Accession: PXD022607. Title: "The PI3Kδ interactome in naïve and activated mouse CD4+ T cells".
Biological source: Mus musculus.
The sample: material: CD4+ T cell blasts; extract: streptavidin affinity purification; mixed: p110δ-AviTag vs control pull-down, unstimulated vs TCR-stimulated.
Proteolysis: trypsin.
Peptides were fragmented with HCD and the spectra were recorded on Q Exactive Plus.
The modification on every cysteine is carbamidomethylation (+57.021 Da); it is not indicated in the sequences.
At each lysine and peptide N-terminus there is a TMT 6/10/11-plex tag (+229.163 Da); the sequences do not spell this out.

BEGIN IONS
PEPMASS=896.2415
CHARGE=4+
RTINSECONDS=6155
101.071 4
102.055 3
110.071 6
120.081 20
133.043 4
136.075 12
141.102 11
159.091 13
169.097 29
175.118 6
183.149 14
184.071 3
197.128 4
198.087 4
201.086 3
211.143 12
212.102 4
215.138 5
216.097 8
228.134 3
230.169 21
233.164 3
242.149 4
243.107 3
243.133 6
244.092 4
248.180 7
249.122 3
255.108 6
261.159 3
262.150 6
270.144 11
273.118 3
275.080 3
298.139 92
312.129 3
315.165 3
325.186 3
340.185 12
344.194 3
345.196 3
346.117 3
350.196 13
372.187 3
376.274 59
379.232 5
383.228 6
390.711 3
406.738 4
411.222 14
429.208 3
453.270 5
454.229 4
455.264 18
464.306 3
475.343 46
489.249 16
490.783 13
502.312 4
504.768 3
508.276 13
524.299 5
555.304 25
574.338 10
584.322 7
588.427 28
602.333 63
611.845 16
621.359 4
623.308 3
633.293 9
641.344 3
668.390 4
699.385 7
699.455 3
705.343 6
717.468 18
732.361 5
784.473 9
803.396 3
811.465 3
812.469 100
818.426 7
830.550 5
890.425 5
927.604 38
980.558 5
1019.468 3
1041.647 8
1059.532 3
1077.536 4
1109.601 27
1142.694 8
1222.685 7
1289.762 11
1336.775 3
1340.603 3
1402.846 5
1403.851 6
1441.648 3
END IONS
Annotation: 376.27 [y1]; 475.34 [y2]; 588.43 [y3]; 717.47 [y4]; 830.55 [y5]; 927.60 [y6]; 464.31 [y6(2+)]; 1041.65 [y7]; 1142.69 [y8]; 1289.76 [y9]; 1402.85 [y10]; 345.20 [b1]; 489.25 [b3]; 602.33 [b4]; 699.39 [b5]; 812.47 [b6]; 980.56 [b8]; 1109.60 [b9]; 1222.69 [b10]; 699.46 [y4-H2O]; 584.32 [b4-H2O]; 574.34 [a4]; 784.47 [a6]; 141.10 [PA-CO internal]; 169.10 [PA internal]; 183.15 [IP-CO internal]; 198.09 [SQ-H2O internal]; 201.09 [AE internal]; 211.14 [IP internal]; 212.10 [NP internal]; 215.14 [EI-CO internal]; 216.10 [SQ internal]; 228.13 [QV internal]; 233.16 [IF-CO internal]; 242.15 [LAG internal]; 243.13 [EI internal]; 249.12 [FT internal]; 255.11 [GSQ-H2O internal]; 261.16 [IF internal]; 273.12 [GSQ internal]; 275.08 [GGC internal]; 298.14 [PAE internal]; 315.17 [SQV internal]; 325.19 [NPL internal]; 340.19 [PLE internal]; 346.12 [AGGC internal]; 372.19 [GSQV internal]; 379.23 [PLPA internal]; 411.22 [LPAE internal]; 453.27 [PLEI internal]; 454.23 [NPLE internal]; 508.28 [PLPAE internal]; 621.36 [PLPAEI internal]; 101.07 [imm. Q]; 102.06 [imm. E]; 120.08 [imm. F]; 133.04 [imm. C(cam)]; 230.17 [cleaved tag]; 1403.85 [y10 iso1]
Ranking:
1. DGSIPLPAEILAGGCAGGSQVIFTNPLEIVK 99%
Elemental formula: C155[13C]8H267N37[15N]2O48S; Calculated mass: 3580.9581 Da; Precursor mass error: -5.9 ppm; Cleavages seen: 18 of 30; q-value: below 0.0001; Taxon: Mus musculus; Precursor neutral mass: 3580.937 Da